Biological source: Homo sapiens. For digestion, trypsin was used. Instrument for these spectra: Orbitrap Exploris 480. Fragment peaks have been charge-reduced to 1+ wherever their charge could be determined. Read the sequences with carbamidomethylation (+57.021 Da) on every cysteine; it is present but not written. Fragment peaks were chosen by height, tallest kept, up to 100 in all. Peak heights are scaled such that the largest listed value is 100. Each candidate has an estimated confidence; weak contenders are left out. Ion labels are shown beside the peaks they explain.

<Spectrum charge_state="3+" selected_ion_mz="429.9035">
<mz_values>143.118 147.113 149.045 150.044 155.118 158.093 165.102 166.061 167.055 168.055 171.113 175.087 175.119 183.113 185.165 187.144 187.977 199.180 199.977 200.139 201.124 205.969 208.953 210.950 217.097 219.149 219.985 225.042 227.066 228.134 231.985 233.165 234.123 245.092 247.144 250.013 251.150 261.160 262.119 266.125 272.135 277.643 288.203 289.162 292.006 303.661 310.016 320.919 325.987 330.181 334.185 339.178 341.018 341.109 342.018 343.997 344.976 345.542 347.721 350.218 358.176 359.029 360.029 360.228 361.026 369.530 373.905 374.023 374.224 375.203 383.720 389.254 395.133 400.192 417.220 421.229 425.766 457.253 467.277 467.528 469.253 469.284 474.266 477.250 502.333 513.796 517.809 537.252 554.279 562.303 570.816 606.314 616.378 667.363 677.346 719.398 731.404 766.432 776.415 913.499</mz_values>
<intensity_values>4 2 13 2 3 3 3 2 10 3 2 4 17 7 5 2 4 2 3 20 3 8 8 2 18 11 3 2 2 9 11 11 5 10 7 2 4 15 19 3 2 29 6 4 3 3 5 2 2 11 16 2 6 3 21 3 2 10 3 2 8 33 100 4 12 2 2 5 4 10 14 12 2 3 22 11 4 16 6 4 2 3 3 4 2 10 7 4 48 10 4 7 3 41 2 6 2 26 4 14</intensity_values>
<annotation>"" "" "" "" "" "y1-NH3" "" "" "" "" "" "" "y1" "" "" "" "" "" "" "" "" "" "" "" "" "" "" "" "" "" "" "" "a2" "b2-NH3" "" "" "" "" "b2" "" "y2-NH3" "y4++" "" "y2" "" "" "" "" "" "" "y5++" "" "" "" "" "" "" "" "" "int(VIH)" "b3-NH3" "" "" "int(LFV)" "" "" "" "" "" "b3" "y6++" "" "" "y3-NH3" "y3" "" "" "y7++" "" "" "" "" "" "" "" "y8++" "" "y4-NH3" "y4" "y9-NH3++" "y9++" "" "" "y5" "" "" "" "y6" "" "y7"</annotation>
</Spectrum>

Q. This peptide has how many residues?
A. Residue count: 10.

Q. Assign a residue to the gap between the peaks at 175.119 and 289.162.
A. A gap of 114.043 fits asparagine (N), residue mass 114.043.

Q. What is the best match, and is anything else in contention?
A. FNLFVIHQNR (prob. 99%)

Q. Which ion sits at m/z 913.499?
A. At m/z 913.499 the ion is y7, which denotes the last 7 residues (FVIHQNR), charge 1+.

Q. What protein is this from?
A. Double-strand break repair protein MRE11 (MRE11, P49959), residues 211 to 220.